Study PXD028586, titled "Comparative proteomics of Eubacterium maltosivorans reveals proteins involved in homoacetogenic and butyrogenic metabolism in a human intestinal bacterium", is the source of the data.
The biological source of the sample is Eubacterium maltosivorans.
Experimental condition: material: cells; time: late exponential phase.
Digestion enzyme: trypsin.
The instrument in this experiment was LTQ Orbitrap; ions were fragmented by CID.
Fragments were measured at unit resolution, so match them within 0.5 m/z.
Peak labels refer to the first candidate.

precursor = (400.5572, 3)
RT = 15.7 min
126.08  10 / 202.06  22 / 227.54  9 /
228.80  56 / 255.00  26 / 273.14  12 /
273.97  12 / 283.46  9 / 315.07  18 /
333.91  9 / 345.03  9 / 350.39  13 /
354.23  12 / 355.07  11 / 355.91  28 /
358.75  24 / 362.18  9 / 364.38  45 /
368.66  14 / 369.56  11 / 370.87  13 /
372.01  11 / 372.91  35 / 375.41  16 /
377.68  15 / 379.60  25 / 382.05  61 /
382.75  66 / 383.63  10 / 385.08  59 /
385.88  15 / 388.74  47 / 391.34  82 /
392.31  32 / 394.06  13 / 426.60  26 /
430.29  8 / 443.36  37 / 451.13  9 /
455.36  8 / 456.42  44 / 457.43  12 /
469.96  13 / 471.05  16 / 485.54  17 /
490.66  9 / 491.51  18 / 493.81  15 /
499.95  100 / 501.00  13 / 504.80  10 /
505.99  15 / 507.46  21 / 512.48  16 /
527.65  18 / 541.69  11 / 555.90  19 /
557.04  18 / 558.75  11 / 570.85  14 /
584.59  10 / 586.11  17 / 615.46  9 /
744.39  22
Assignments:
| m/z | ion |
|---|---|
| 456.42 | y(4) |
| 228.80 | y(4)++ |
| 499.95 | y(9)++ |
| 202.06 | b(2) +SN |
| 315.07 | b(3) +I |
| 615.46 | b(6) +KDG |
| 744.39 | b(7) +E |
| 372.91 | b(7)++ |
| 527.65 | b(10)++ +PLV |
| 443.36 | b(4) or y(8)++ |
| 457.43 | y(4) iso1 |
Interpretation: SNIKDGEPLVK
Probability: 0.99
Next best: none
Mods: none
Molecular formula: C52H90N14O18
Error: -5.0 ppm
Organism: Eubacterium maltosivorans